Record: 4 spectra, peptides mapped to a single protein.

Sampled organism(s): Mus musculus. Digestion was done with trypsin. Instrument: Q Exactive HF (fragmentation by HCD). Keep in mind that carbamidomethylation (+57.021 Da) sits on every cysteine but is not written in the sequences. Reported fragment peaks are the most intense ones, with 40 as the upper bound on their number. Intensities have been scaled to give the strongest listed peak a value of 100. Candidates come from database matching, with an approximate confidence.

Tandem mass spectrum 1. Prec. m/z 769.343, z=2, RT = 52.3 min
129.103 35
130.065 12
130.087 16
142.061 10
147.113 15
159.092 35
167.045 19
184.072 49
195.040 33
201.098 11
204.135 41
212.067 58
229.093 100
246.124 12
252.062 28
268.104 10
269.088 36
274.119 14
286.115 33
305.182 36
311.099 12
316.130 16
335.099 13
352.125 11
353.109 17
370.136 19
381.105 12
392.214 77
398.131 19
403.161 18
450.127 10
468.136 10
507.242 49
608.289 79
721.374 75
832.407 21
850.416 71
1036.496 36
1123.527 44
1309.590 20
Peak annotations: 129.103 [y(1)-H2O] | 130.087 [y(1)-NH3] | 147.113 [y(1)] | 159.092 [Imm-W] | 201.098 [a(2)] | 204.135 [y(2)] | 212.067 [b(2)-NH3] | 229.093 [b(2)] | 246.124 [internal SW-CO] | 268.104 [b(3)-H2O] | 269.088 [b(3)-NH3] | 274.119 [internal SW] | 286.115 [b(3)] | 305.182 [y(3)] | 316.130 [internal WE] | 392.214 [y(4)] | 398.131 [b(4)-NH3] | 403.161 [internal ESW] | 507.242 [y(5)] | 608.289 [y(6)] | 721.374 [y(7)] | 832.407 [y(8)-H2O] | 850.416 [y(8)] | 1036.496 [y(9)] | 1123.527 [y(10)] | 1309.590 [y(12)]
First choice: NNGESWELTDSTGK 0.99

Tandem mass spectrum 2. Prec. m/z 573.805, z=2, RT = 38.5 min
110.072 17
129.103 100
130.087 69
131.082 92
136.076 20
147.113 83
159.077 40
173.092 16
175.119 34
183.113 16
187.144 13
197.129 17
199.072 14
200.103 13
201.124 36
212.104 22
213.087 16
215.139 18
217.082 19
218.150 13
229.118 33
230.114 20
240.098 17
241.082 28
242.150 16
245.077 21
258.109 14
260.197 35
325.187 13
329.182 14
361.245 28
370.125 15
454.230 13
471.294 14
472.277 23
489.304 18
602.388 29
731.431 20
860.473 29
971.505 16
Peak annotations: 129.103 [y(1)-H2O] | 130.087 [y(1)-NH3] | 131.082 [a(2)] | 147.113 [y(1)] | 159.077 [b(2)] | 187.144 [internal TL-CO] | 197.129 [internal TL-H2O] | 200.103 [internal AQ] | 212.104 [internal QT-H2O] | 215.139 [internal TL] | 230.114 [internal QT] | 240.098 [internal QE-H2O] | 242.150 [internal IQ] | 258.109 [internal QE] | 260.197 [y(2)] | 361.245 [y(3)] | 471.294 [y(4)-H2O] | 472.277 [y(4)-NH3] | 489.304 [y(4)] | 602.388 [y(5)] | 731.431 [y(6)] | 860.473 [y(7)] | 971.505 [y(8)-NH3]
First choice: SAQEEIQTLK 0.99

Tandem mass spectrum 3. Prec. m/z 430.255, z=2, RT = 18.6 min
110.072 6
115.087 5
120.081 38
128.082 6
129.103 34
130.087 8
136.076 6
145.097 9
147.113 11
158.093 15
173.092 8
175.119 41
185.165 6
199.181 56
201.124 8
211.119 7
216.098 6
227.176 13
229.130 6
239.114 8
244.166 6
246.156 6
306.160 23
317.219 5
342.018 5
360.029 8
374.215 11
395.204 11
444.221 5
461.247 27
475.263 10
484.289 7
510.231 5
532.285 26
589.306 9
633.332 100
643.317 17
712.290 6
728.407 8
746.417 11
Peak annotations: 145.097 [internal TA-CO] | 158.093 [y(1)-NH3] | 173.092 [internal TA] | 175.119 [y(1)] | 199.181 [a(2)] | 216.098 [internal SQ] | 227.176 [b(2)] | 229.130 [y(2)-NH3] | 246.156 [y(2)] | 374.215 [y(3)] | 444.221 [y(4)-NH3] | 461.247 [y(4)] | 532.285 [y(5)] | 633.332 [y(6)] | 728.407 [y(7)-H2O] | 746.417 [y(7)]
First choice: LLTASQAR 0.99

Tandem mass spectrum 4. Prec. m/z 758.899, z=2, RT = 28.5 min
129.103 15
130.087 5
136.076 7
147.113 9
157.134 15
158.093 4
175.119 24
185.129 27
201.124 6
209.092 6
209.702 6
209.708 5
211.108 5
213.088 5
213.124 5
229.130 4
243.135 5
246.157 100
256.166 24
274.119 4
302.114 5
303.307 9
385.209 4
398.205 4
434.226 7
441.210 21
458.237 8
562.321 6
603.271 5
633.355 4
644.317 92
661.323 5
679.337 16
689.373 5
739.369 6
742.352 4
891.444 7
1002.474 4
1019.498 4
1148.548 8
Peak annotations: 129.103 [y(1)-H2O] | 130.087 [y(1)-NH3] | 147.113 [y(1)] | 157.134 [a(2)] | 185.129 [b(2)] | 256.166 [b(3)] | 385.209 [internal AALE] | 434.226 [y(4)] | 562.321 [y(5)] | 633.355 [y(6)] | 891.444 [y(8)] | 1002.474 [y(9)-NH3] | 1019.498 [y(9)] | 1148.548 [y(10)]
First choice: LAALEQEEAKTGEK 0.99

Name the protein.
Periplakin (Ppl, Q9R269).